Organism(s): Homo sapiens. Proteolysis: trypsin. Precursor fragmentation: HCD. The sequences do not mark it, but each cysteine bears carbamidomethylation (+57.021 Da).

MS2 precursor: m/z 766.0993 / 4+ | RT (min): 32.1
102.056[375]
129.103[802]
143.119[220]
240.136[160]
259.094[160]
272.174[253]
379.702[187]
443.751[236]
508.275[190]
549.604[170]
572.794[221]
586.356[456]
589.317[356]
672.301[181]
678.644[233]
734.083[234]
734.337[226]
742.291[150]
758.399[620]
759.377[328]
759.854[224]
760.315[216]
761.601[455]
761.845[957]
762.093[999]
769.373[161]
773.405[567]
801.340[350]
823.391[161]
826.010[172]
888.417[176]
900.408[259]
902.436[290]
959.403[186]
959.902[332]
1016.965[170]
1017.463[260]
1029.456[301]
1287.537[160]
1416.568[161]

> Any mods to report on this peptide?
No.

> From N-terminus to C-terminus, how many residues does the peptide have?
Peptide length = 24 residues.

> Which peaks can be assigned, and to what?
m/z 272.174: y2 +PR
m/z 586.356: y4 +WK
m/z 758.399: y6 +GD
m/z 379.702: y6++
m/z 443.751: y7++ +K
m/z 508.275: y8++ +E
m/z 572.794: y9++ +E
m/z 823.391: y13++
m/z 1016.965: y16++ +EEE
m/z 672.301: b5
m/z 801.340: b6 +E
m/z 900.408: b7 +V
m/z 1029.456: b8 +E
m/z 1287.537: b10 +EE
m/z 1416.568: b11 +E
m/z 959.403: b15++
m/z 826.010: b20+++
m/z 102.056: a1
m/z 761.601: precursor-H2O++++
m/z 761.845: precursor-NH3++++
m/z 259.094: internal EE
m/z 762.093: precursor-NH3++++ M+1
m/z 959.902: b15++ M+1
m/z 1017.463: y16++ M+1

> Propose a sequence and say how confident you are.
{"EQREEEVEEEEKEEDEEKGDWKPR": "99%"}

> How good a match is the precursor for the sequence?
The mass error is +8.1 ppm, as the calculated m/z is 766.0931.